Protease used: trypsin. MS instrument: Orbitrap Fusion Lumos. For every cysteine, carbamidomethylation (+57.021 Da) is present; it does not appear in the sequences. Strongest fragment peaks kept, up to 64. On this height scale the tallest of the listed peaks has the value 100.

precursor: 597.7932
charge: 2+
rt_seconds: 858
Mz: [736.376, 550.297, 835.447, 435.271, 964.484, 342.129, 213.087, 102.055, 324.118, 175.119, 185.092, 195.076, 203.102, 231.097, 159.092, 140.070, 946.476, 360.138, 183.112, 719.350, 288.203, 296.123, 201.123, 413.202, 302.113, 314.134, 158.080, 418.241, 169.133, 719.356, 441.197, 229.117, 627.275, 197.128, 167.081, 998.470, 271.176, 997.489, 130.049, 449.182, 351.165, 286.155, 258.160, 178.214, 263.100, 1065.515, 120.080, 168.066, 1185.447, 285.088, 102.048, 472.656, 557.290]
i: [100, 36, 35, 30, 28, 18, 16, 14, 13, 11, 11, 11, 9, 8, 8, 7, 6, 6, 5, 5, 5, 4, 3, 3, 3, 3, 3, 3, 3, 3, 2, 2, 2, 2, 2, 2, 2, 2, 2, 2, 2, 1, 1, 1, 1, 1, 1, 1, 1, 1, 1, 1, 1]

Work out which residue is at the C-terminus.
R, arginine.

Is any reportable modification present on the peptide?
None to report.

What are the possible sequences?
ETEVWDFLR
Match confidence: confident
Also possible: none

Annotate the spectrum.
y1 175.12
y2 288.20
y3 435.27
y4 550.30
y5 736.38
y6 835.45
y7 964.48
b2 231.10
b3 360.14
y2-NH3 271.18
y3-NH3 418.24
y5-NH3 719.35
y7-H2O 946.48
b2-H2O 213.09
b3-H2O 342.13
b4-H2O 441.20
b5-H2O 627.28
a1 102.06
a2 203.10
int EV-CO 201.12
int EV 229.12
int VW-CO 258.16
int DF 263.10
int VW 286.16
int WD 302.11
int WDF 449.18
Imm-F 120.08
Imm-W 159.09

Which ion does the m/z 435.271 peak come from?
m/z 435.271 is y3: the last 3 residues (FLR), charge 1+.

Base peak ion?
Assignment for m/z 736.376: y5, i.e. the last 5 residues (WDFLR), charge 1+.

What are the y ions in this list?
y1, y2, y3, y4, y5, y6 and y7.